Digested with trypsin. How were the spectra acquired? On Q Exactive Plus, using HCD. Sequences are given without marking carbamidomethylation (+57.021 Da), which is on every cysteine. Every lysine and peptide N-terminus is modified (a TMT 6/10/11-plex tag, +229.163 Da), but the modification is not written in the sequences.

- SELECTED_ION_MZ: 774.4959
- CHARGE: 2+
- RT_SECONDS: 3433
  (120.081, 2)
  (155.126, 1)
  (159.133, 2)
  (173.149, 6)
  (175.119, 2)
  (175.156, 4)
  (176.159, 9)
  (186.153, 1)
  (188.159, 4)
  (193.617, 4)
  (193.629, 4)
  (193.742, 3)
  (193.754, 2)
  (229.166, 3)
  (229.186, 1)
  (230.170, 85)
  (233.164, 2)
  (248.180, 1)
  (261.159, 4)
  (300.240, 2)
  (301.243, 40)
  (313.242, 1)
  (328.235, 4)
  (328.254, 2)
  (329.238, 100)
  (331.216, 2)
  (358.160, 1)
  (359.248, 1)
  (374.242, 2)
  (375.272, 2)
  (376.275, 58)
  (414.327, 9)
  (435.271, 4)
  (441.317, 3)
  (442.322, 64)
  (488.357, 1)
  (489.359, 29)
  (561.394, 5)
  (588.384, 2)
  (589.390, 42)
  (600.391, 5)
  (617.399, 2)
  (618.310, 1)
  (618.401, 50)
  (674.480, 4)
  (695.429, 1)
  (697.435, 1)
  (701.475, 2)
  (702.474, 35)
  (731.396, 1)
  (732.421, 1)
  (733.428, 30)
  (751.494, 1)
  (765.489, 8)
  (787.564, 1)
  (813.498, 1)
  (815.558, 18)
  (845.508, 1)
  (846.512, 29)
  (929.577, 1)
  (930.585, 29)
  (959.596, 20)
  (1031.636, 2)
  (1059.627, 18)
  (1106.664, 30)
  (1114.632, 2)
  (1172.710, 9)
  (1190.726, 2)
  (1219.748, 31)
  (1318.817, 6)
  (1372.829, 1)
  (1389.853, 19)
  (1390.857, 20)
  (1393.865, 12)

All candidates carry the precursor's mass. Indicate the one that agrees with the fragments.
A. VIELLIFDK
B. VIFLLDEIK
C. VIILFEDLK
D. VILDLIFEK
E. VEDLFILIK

B, namely VIFLLDEIK. Matched ions (b and y): 6 for A, 16 for B, 10 for C, 6 for D and 6 for E.

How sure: near certain, 99%
Annotated peaks: 329.238 -> b1, 230.170 -> cleaved tag, 442.322 -> b2, 376.275 -> y1, 618.401 -> y3, 589.390 -> b3, 301.243 -> a1, 702.474 -> b4, 1219.748 -> y8, 1106.664 -> y7, 733.428 -> y4, 930.585 -> b6, 846.512 -> y5, 489.359 -> y2, 959.596 -> y6, 815.558 -> b5, 1059.627 -> b7, 414.327 -> a2, 1172.710 -> b8, 765.489 -> prec-H2O 2+, 561.394 -> a3, 600.391 -> y3-H2O, 261.159 -> int IF, 674.480 -> a4, 120.081 -> imm F, 374.242 -> int IFL, 233.164 -> int IF-CO, 1031.636 -> a7, 787.564 -> a5, 359.248 -> y1-NH3, 358.160 -> int LDE